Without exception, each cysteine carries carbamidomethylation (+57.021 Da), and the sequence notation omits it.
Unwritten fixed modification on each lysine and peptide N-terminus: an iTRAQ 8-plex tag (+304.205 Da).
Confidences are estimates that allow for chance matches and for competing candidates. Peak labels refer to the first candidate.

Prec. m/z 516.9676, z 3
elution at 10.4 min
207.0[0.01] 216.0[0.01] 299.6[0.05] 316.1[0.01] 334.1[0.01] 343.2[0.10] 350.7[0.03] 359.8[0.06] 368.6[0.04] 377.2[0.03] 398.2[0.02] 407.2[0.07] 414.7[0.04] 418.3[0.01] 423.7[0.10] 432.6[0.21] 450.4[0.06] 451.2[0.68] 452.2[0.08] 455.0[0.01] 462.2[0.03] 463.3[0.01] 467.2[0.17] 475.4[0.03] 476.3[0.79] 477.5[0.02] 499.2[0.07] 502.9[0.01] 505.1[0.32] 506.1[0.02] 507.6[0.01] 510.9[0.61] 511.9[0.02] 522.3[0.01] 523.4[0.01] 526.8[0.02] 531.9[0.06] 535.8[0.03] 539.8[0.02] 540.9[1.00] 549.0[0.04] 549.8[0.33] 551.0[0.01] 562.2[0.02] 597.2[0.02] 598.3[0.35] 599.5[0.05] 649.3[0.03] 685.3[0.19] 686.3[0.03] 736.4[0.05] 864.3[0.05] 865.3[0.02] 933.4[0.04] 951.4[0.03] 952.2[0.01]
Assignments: 299.6 -> y2²⁺, 343.2 -> y3²⁺, 359.8 -> b5-H2O²⁺, 368.6 -> b5²⁺, 398.2 -> y4-H2O²⁺, 407.2 -> y4²⁺, 423.7 -> b6-H2O²⁺, 432.6 -> b6²⁺, 451.2 -> y1, 452.2 -> y1 iso1, 467.2 -> b7-H2O²⁺, 476.3 -> b7²⁺, 510.9 -> precursor-H2O³⁺, 540.9 -> b8-H2O²⁺, 549.8 -> b8²⁺, 598.3 -> y2, 649.3 -> b4, 685.3 -> y3, 686.3 -> y3 iso1, 736.4 -> b5, 864.3 -> b6, 865.3 -> b6 iso1, 933.4 -> b7-H2O, 951.4 -> b7, 952.2 -> b7 iso1
First choice: LGSSSQSFK
How sure: 99%
Mods: only the fixed ones
Elemental formula: C54[13C]14H113N17[15N]2O21
Calculated monoisotopic mass: 1547.8769 Da
Bond coverage: 5 of 8
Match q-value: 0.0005
Organism: Saccharomyces cerevisiae
Precursor neutral mass: 1547.881 Da
Order not fixed by the main ion series: L1-S4

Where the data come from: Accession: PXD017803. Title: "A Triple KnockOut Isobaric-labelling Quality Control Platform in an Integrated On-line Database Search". The sample is from Saccharomyces cerevisiae. Cleaved with trypsin. Which fragmentation method? CID. Fragment tolerance: 0.5 m/z.